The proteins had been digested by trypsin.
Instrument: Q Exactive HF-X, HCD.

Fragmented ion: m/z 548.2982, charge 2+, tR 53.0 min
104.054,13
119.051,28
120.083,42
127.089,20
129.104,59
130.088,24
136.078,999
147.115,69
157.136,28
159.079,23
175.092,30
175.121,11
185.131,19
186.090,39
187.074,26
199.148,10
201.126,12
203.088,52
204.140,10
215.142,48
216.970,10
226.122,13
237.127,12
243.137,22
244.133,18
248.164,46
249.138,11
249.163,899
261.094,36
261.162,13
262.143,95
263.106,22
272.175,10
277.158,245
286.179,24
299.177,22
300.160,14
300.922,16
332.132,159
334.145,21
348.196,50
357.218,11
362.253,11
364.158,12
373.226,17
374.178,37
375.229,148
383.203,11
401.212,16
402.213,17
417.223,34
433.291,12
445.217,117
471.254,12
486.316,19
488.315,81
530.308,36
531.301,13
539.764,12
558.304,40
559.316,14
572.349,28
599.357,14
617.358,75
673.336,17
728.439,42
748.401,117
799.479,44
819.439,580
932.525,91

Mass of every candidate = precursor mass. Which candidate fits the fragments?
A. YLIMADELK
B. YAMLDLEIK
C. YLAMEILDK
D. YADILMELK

Chosen: C (YLAMEILDK).

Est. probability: 0.99
Peaks accounted for: 136.078 immonium Y, 249.163 a2, 819.439 y7, 277.158 b2, 332.132 internal-AME, 375.229 y3, 748.401 y6, 445.217 internal-LAME, 262.143 y2, 932.525 y8, 488.315 y4, 617.358 y5, 147.115 y1, 129.104 y1-H2O, 203.088 internal-AM, 348.196 b3, 215.142 internal-EI-CO, 374.178 internal-MEI, 261.094 internal-ME, 175.092 internal-AM-CO, 157.136 internal-LA-CO, 130.088 y1-NH3, 243.137 internal-EI, 185.131 internal-LA, 244.133 y2-H2O, 104.054 immonium M, 471.254 internal-EILD, 357.218 y3-H2O